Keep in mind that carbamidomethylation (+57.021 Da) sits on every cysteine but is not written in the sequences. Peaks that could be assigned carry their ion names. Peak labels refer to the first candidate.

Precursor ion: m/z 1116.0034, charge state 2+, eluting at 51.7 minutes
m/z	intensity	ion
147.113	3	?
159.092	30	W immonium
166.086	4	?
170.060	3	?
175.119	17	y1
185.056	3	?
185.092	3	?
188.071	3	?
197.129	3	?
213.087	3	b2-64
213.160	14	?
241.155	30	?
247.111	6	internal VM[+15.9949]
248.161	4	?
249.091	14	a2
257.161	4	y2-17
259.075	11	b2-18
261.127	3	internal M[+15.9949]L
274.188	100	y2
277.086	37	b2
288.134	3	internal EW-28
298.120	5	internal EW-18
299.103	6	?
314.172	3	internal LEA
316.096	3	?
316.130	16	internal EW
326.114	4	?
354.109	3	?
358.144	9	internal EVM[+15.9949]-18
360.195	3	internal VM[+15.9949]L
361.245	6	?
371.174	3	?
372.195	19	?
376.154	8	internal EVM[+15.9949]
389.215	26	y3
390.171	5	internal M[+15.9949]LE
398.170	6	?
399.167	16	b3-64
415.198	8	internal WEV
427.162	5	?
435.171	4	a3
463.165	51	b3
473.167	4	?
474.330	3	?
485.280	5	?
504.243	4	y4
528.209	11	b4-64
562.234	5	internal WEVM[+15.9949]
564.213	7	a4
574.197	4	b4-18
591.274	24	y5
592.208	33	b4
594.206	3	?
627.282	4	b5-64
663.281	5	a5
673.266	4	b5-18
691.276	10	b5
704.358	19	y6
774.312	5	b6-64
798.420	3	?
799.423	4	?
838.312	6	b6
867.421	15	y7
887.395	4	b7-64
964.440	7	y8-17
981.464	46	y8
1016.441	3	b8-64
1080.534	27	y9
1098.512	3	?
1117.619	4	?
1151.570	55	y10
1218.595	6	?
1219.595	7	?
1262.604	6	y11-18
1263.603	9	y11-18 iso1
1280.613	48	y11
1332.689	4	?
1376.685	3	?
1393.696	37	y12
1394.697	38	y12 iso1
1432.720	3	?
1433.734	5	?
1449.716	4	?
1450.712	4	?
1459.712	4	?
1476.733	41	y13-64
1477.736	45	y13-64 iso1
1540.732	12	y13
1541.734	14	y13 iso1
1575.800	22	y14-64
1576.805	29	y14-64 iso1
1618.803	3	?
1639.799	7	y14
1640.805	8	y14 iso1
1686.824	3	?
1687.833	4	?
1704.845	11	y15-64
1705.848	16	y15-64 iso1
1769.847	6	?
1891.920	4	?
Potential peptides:
* M[+15.9949]EWEVM[+15.9949]LEAVNYLSDDVR (99%)
Modifications: oxidation on M1 and oxidation on M6
Chemical formula: C96H147N23O34S2
Calculated mass: 2229.9922 Da
Precursor mass error: +0.0 ppm
Explained intensity: 83%
Backbone bonds with an ion: 16 of 17
Neutral mass: 2229.992 Da
Order not shown by the fragments: M1-E2

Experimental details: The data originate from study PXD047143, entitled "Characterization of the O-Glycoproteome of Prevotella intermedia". The sample derives from Prevotella intermedia ATCC 25611 = DSM 20706. Recorded for this sample: strain: ATCC 25611. Enzymatic digestion was performed using trypsin. Mass spectrometer used: Orbitrap Fusion Lumos.